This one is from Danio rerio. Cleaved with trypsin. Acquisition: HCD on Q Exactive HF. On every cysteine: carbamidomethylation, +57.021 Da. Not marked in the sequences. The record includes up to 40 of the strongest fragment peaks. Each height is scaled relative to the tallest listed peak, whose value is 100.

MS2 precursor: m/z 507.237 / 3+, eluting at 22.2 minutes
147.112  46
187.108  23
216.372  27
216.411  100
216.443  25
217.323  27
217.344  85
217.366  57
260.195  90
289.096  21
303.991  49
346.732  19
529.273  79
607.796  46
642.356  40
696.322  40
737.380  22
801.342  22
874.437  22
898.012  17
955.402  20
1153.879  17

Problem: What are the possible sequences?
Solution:
1. GACQQTHAYQDIK, 99%

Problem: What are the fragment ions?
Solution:
* 147.11 = y1
* 260.20 = y2
* 289.10 = b3
* 607.80 = y10-NH3 2+
* 696.32 = y11 2+
* 737.38 = y6
* 874.44 = y7